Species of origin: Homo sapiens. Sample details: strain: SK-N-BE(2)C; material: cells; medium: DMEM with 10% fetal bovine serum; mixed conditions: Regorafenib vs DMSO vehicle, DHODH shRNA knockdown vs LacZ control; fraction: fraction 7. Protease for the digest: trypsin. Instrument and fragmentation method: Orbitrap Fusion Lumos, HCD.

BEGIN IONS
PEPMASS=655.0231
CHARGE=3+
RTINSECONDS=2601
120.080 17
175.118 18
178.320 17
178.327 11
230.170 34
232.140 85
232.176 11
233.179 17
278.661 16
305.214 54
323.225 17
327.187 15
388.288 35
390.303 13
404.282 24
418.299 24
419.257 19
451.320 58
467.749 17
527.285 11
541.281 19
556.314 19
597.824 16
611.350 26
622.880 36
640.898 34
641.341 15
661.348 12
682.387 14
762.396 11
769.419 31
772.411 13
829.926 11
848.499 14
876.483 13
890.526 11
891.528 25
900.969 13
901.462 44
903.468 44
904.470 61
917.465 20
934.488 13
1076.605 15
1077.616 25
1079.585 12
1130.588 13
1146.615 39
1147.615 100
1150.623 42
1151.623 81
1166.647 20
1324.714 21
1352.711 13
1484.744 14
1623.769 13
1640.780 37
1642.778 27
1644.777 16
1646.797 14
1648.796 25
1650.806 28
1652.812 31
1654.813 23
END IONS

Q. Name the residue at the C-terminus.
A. Residue: lysine (K).

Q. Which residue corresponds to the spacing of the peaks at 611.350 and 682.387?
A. A gap of 71.037 fits alanine (A), residue mass 71.037.

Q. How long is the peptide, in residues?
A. Residue count: 11.

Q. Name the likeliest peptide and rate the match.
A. [+304.2071]-DRTQEFLSAC[+57.0215]K[+304.2071], probability 0.99

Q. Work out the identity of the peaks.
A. 120.080 = imm F; 305.214 = intact tag; 451.320 = y1; 467.749 = b5 2+; 541.281 = b6 2+; 597.824 = b7 2+; 611.350 = y2; 641.341 = b8 2+; 682.387 = y3; 769.419 = y4; 772.411 = y10 2+; 917.465 = b5-NH3; 934.488 = b5; 1324.714 = a9; 1352.711 = b9

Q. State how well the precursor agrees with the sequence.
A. m/z (calc) = 655.0236; error = -0.8 ppm.

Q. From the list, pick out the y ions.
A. y1, y2, y3, y4 and y10.